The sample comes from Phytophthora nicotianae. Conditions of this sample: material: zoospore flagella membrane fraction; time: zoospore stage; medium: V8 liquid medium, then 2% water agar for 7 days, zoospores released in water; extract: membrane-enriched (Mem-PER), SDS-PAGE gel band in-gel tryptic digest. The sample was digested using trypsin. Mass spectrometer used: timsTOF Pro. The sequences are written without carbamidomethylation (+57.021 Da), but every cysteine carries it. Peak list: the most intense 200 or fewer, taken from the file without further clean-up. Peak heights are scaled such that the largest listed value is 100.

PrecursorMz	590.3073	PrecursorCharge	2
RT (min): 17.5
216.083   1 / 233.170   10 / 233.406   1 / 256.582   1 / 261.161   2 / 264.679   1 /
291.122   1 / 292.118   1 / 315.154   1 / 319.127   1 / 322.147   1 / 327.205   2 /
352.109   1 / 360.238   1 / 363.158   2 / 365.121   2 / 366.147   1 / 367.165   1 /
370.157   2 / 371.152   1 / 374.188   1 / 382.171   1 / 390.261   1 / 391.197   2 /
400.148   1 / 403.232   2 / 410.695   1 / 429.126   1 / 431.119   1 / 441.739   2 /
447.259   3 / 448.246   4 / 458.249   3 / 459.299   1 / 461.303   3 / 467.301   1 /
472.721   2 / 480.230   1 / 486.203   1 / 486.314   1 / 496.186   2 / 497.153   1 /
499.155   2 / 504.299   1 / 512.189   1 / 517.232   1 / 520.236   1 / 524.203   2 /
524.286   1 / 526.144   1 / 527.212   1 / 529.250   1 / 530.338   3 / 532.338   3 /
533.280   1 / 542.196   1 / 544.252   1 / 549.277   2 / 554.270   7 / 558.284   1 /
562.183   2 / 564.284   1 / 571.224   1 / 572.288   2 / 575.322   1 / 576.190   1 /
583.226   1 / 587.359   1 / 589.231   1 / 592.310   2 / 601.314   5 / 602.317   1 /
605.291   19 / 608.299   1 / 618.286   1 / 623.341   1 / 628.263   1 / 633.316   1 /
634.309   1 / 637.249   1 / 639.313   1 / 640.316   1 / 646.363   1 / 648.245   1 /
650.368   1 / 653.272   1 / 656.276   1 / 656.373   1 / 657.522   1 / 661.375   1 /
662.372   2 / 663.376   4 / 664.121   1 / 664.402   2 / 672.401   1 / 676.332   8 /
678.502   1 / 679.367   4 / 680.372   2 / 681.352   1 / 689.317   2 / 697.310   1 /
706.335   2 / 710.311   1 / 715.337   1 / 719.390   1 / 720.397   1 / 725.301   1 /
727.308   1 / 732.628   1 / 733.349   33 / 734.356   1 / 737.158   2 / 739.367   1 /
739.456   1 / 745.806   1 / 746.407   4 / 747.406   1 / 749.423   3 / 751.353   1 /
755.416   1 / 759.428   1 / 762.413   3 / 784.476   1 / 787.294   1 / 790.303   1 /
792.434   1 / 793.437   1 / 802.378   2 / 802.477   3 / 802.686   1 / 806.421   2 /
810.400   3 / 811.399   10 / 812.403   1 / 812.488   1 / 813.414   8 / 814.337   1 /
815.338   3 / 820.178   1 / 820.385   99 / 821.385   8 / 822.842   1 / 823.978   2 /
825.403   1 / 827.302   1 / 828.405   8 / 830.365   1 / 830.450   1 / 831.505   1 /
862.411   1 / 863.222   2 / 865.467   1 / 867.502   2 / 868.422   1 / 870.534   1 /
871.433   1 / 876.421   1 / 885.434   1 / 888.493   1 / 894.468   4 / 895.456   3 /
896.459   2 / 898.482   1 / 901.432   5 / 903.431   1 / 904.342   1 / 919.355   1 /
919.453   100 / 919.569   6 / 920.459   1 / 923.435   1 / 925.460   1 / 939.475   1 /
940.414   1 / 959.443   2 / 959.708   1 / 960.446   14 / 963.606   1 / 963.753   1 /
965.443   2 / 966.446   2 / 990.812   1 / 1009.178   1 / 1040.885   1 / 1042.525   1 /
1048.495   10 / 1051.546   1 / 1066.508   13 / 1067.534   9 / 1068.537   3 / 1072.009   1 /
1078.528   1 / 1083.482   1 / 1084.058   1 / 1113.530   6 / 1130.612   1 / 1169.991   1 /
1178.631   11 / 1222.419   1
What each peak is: 261.161 is b2 | 391.197 is internal FVSG | 403.232 is y3 | 410.695 is y8^2 | 447.259 is b4 | 575.322 is b6 | 605.291 is y5 | 676.332 is y6 | 715.337 is y7-H2O | 733.349 is y7 | 734.356 is y7 M+1 | 802.378 is y8-H2O | 820.385 is y8 | 821.385 is y8 M+1 | 901.432 is y9-H2O | 919.453 is y9 | 920.459 is y9 M+1
Likeliest peptide: IFVSGASDEVR, confident
Modifications: none
Chemical formula: C51H82N14O18
Monoisotopic mass: 1178.5932 Da
Share of listed intensity explained: 46%
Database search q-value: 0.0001
Order not shown by the fragments: I1-F2, S7-D8, E9-R11